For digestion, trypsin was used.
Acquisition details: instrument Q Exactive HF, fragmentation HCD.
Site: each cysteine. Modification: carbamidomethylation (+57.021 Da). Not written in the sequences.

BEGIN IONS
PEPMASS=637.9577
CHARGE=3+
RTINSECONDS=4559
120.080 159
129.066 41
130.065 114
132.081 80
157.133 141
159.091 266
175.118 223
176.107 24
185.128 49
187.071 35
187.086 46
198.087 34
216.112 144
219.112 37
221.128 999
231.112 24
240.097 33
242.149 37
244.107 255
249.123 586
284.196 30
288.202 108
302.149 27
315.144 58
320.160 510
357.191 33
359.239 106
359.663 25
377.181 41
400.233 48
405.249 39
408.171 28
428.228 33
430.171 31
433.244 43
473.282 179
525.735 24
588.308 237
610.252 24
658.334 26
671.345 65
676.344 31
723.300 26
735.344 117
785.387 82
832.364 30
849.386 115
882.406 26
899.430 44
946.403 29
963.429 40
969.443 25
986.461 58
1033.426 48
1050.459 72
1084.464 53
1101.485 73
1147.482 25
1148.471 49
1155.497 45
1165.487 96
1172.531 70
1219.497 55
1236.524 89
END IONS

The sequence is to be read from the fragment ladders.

Precursor record: m/z 637.9577 | charge 3+ | neutral mass 1910.851 Da.

y series (read from the C-terminus; start 19.018, water plus a proton):
y1 175.118: +156.100 = R
y2 288.202: +113.084 = L/I
y3 359.239: +71.037 = A
y4 473.282: +114.043 = N
y5 588.308: +115.026 = D
y6 735.344: +147.036 = M(+15.99)
y7 849.386: +114.042 = N
y8 963.429: +114.043 = N
y9 1050.459: +87.030 = S
y10 1165.487: +115.028 = D
y11 1236.524: +71.037 = A
Delta mass, final y ion to intact peptide (MH+): 675.33 = a stretch that the mass alone does not identify

From the N-terminus, the b series, with one proton (1.007) as its origin:
b2 249.123: +248.116 = maybe F + T; order not shown
b3 320.160: +71.037 = A
b4 433.244: +113.084 = L/I
b6 676.344: +243.100 = maybe D + Q, or E + N, or G + W; order not shown

From these steps alone: [248.116 Da]AL[243.100 Da]ADSNNM(+15.99)DNALR. L stands for leucine or isoleucine, which have the same mass.

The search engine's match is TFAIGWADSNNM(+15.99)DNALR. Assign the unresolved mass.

TF accounts for the 248.116 gap (calc. 248.116).
GW accounts for the 243.100 gap (calc. 243.101).
Its calculated mass is 1910.858 Da, and the precursor gives 1910.851.

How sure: 0.99
Fragment assignments:
mz,ion
221.128,a2
249.123,b2
320.160,b3
159.091,Imm-W
244.107,GW internal
588.308,y5
175.118,y1
473.282,y4
120.080,Imm-F
216.112,GW-CO internal
157.133,AI-CO internal
735.344,y6
849.386,y7
288.202,y2
359.239,y3
1165.487,y10
1236.524,y11
785.387,y7-CH4SO
1101.485,y10-CH4SO
1050.459,y9
1172.531,y11-CH4SO
671.345,y6-CH4SO
315.144,GWA internal
986.461,y9-CH4SO
1219.497,y11-NH3
1148.471,y10-NH3
185.128,AI internal
1033.426,y9-NH3
899.430,y8-CH4SO
433.244,b4
963.429,y8
405.249,a4
242.149,AIG internal
219.112,FA internal
187.071,AD internal
428.228,AIGW internal
357.191,IGW internal
430.171,GWAD internal
676.344,b6
946.403,y8-NH3
302.149,b3-H2O
658.334,b6-H2O
1147.482,y10-H2O
359.663,y6-NH3++
525.735,y9++
610.252,y11-NH3++
231.112,b2-H2O